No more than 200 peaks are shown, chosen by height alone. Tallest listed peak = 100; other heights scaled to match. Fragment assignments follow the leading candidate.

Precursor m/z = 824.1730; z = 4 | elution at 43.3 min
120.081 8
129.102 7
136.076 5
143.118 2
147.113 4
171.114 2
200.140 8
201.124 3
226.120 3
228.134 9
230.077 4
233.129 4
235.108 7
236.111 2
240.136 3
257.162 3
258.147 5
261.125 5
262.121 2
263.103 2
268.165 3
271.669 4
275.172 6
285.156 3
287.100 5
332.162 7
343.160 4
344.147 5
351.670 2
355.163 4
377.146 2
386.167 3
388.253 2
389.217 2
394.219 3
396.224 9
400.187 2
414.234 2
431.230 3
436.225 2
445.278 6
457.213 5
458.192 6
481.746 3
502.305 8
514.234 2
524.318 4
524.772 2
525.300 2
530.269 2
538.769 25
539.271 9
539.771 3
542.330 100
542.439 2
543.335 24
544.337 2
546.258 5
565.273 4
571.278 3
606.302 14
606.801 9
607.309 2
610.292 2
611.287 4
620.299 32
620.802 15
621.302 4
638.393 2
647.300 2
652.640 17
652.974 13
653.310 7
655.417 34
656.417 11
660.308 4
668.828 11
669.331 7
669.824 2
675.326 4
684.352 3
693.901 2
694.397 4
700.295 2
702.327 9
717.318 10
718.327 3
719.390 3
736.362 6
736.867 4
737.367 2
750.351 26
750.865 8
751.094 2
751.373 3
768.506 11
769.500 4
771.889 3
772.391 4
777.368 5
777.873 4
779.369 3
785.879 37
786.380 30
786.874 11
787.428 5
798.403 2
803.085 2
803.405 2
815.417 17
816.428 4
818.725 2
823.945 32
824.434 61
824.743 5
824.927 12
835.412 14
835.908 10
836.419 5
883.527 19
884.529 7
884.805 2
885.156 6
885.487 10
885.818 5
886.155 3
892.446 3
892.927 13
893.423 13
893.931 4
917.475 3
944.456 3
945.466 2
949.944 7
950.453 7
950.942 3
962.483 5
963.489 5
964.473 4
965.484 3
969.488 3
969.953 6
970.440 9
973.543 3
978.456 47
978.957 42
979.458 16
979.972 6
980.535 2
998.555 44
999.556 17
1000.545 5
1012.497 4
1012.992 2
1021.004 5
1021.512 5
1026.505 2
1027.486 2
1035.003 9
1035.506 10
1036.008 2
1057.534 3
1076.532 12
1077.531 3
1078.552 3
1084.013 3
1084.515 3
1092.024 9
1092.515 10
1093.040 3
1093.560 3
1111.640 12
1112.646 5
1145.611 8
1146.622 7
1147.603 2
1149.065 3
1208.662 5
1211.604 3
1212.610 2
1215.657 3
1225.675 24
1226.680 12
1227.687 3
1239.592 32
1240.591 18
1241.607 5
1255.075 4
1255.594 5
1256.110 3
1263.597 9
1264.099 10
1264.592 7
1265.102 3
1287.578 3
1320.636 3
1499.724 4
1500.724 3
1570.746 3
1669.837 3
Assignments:
120.081 → imm F
129.102 → y_1-H2O
136.076 → imm Y
143.118 → internal AV-CO
147.113 → y_1
171.114 → internal AV
200.140 → internal LN-CO
228.134 → internal LN
230.077 → internal DN
233.129 → internal YP-CO
235.108 → internal YA
236.111 → internal YA+i
257.162 → y_2-H2O
258.147 → y_2-NH3
261.125 → internal YP
262.121 → internal FN
268.165 → internal LPG
271.669 → y_5²⁺
275.172 → y_2
285.156 → internal NGI
287.100 → internal DNG
332.162 → internal PYA
343.160 → b_6-NH3²⁺
344.147 → internal LDD
351.670 → b_6²⁺
386.167 → internal VDNG
388.253 → y_3
396.224 → internal PGLQ
400.187 → internal AVDN
431.230 → internal PYAV
445.278 → y_4
458.192 → internal NLDD
481.746 → b_8²⁺
525.300 → y_5-NH3
538.769 → b_9²⁺
539.271 → b_9²⁺+i
539.771 → b_9²⁺+2i
542.330 → y_5
543.335 → y_5+i
544.337 → y_5+2i
546.258 → internal PYAVD
565.273 → b_5
620.299 → b_10²⁺
620.802 → b_10²⁺+i
621.302 → b_10²⁺+2i
638.393 → y_6-NH3
652.640 → b_17³⁺
652.974 → b_17³⁺+i
653.310 → b_17³⁺+2i
655.417 → y_6
656.417 → y_6+i
660.308 → b_11-NH3²⁺
668.828 → b_11²⁺
669.331 → b_11²⁺+i
702.327 → b_6
750.351 → b_12²⁺
768.506 → y_7
777.368 → b_13-NH3²⁺
777.873 → b_13-NH3²⁺+i
785.879 → b_13²⁺
786.380 → b_13²⁺+i
787.428 → a_7
815.417 → b_7
816.428 → b_7+i
835.412 → b_14²⁺
835.908 → b_14²⁺+i
883.527 → y_8
884.529 → y_8+i
892.927 → b_15²⁺
893.423 → b_15²⁺+i
893.931 → b_15²⁺+2i
949.944 → b_16²⁺
950.453 → b_16²⁺+i
962.483 → b_8
963.489 → b_8+i
969.488 → b_26³⁺
969.953 → b_17-NH3²⁺
978.456 → b_17²⁺
978.957 → b_17²⁺+i
979.458 → b_17²⁺+2i
980.535 → y_9-H2O
998.555 → y_9
999.556 → y_9+i
1035.003 → b_18²⁺
1035.506 → b_18²⁺+i
1036.008 → b_18²⁺+2i
1076.532 → b_9
1077.531 → b_9+i
1092.024 → b_19²⁺
1111.640 → y_10
1112.646 → y_10+i
1208.662 → y_11-NH3
1211.604 → a_10
1212.610 → a_10+i
1225.675 → y_11
1226.680 → y_11+i
1227.687 → y_11+2i
1239.592 → b_10
1240.591 → b_10+i
1255.075 → b_22-NH3²⁺
1263.597 → b_22²⁺
1264.099 → b_22²⁺+i
1264.592 → b_22²⁺+2i
1265.102 → b_22²⁺+3i
1499.724 → b_12
1500.724 → b_12+i
1570.746 → b_13
Peptide: ALNHEHIFNYPYAVDNGINLDDILPGLQK (99%)
Calculated mass: 3292.6517 Da
Matched intensity: 71%
Bonds covered: 24 of 28
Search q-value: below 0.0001
Measured neutral mass: 3292.663 Da
Residues the ladder does not order: A1-E5

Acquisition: Organisms in this study: Cellulophaga lytica and Pseudosulfitobacter pseudonitzschiae. The sample: material: cells from agar colonies; medium: RMAR agar (1.2% agar). The proteins had been digested by trypsin. Precursors were fragmented using HCD; instrument: Orbitrap Exploris 480.